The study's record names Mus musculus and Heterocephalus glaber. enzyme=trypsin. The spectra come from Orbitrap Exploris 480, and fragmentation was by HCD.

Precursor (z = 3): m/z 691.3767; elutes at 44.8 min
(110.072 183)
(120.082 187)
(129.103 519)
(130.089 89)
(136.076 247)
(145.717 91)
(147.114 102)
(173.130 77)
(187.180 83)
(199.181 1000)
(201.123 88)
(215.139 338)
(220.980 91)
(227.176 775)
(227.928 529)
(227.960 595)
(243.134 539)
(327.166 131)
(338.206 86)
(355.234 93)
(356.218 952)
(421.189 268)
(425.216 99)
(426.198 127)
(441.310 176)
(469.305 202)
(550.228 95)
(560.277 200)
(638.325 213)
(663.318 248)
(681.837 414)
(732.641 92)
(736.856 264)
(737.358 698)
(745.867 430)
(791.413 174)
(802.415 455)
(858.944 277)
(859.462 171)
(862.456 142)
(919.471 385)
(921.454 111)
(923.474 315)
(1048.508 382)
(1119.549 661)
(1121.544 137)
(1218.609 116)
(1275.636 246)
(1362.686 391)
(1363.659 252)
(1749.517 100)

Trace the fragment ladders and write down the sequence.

For the precursor at m/z 691.3767 in charge state 3+, the neutral mass is 2071.108 Da.

y ladder from the C-terminus, baseline water + proton = 19.018:
y1 147.114: +128.096 = K
y? 421.189: +274.075 = a mass that would fit C(+57.02) + N
y? 550.228: +129.039 = E
y? 663.318: +113.090 = L/I
y? 791.413: +128.095 = K
y? 862.456: +71.043 = A
y? 919.471: +57.015 = G
y? 1048.508: +129.037 = E
y? 1119.549: +71.041 = A
y? 1218.609: +99.060 = V
y? 1275.636: +57.027 = G
y? 1362.686: +87.050 = S
MH+ minus the last y ion: 709.43 = a stretch that the mass alone does not identify

b series (read from the N-terminus; start 1.007, a proton):
b2 227.176: +226.169 = a mass that would fit L/I + L/I
b3 356.218: +129.042 = E
b4 469.305: +113.087 = L/I

Joining the ladders at b 469.305 and y 1362.686: 241.13 = a mass that would fit L/I + Q

Putting the steps together: {226.169}EL{241.13}SGVAEGAKLE{274.075}K. This is not a full sequence. I and L are not distinguished.

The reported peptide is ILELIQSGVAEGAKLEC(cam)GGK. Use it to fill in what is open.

- IL: calculated 226.168, observed 226.169
- IQ: calculated 241.143, observed 241.13
- C(cam)GG: calculated 274.074, observed 274.075
Total: 2071.098 Da calculated, 2071.108 Da from the precursor.

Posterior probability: 0.99
Identified fragments:
147.114: y1+
421.189: y4+
550.228: y5+
663.318: y6+
791.413: y7+
862.456: y8+
919.471: y9+
1048.508: y10+
1119.549: y11+
560.277: y11++
1218.609: y12+
1275.636: y13+
638.325: y13++
1362.686: y14+
681.837: y14++
745.867: y15++
802.415: y16++
858.944: y17++
923.474: y18++
227.176: b2+
356.218: b3+
469.305: b4+
129.103: y1-H2O+
736.856: y15-H2O++
737.358: y15-NH3++
338.206: b3-H2O+
199.181: a2+
441.310: a4+
215.139: int. LE-CO
243.134: int. LE
355.234: int. LIQ